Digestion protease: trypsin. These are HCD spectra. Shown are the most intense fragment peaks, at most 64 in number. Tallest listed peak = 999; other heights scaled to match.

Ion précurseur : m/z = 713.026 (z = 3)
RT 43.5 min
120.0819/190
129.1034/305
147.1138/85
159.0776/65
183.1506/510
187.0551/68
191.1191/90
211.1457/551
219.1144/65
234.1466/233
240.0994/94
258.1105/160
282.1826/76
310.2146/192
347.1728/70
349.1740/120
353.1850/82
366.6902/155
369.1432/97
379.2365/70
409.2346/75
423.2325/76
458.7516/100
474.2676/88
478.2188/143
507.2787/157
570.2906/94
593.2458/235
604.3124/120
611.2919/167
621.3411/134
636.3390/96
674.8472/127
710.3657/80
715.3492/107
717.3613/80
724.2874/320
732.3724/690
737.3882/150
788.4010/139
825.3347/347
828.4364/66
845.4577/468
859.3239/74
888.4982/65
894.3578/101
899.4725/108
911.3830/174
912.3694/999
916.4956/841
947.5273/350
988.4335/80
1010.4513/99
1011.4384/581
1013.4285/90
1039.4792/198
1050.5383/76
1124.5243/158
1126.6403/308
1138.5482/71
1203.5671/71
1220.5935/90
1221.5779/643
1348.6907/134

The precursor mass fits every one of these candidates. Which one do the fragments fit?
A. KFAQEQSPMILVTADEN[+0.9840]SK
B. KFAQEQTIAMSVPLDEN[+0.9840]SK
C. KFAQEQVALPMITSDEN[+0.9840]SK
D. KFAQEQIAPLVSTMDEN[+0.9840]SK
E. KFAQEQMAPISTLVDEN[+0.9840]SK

D, which is KFAQEQIAPLVSTMDEN[+0.9840]SK. A count of matched b and y ions gives 9 for A, 8 for B, 8 for C, 21 for D and 8 for E.

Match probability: 99%
Peak annotations: 147.1138 (y1), 234.1466 (y2), 349.1740 (y3), 478.2188 (y4), 593.2458 (y5), 724.2874 (y6), 825.3347 (y7), 912.3694 (y8), 1011.4384 (y9), 1124.5243 (y10), 1221.5779 (y11), 611.2919 (y11^2+), 604.3124 (b5), 732.3724 (b6), 366.6902 (b6^2+), 845.4577 (b7), 423.2325 (b7^2+), 916.4956 (b8), 458.7516 (b8^2+), 507.2787 (b9^2+), 1126.6403 (b10), 129.1034 (y1-H2O), 894.3578 (y8-H2O), 1203.5671 (y11-H2O), 715.3492 (b6-NH3), 828.4364 (b7-NH3), 899.4725 (b8-NH3), 888.4982 (a8), 183.1506 (internal PL-CO), 191.1191 (internal FA-CO), 211.1457 (internal PL), 219.1144 (internal FA), 240.0994 (internal QE-H2O), 258.1105 (internal QE), 282.1826 (internal IAP), 310.2146 (internal PLV), 347.1728 (internal FAQ), 120.0819 (immonium F)